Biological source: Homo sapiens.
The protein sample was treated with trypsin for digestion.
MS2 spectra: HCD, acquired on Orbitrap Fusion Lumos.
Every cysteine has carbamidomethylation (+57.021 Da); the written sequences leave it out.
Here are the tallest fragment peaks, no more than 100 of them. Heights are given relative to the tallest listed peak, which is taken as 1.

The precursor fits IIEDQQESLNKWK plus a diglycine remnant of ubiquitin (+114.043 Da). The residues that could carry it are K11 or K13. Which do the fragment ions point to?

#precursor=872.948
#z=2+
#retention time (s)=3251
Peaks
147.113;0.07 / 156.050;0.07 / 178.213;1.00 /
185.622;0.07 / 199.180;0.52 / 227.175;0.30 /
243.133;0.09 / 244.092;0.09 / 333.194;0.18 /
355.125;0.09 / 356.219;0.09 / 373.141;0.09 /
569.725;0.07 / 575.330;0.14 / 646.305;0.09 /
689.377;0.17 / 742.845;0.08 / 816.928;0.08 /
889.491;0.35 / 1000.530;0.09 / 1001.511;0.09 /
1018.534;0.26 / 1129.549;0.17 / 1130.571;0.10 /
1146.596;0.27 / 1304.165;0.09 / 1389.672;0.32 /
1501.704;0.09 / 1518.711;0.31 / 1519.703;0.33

The site is K11, that is, IIEDQQESLNK(gg)WK. Judged by y1 at 147.113 and y2 at 333.194, the fit is to K11 and not to K13.

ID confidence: 0.99
Fragment annotation: y1 147.113; a2 199.180; b2 227.175; int. IE 243.133; int. DQ 244.092; y2 333.194; b3 356.219; y3 575.330; y4 689.377; y6 889.491; y7-H2O 1000.530; y7-NH3 1001.511; y7 1018.534; y8-NH3 1129.549; y8 1146.596; y10 1389.672; y11-NH3 1501.704; y11 1518.711; y11 isotope 1519.703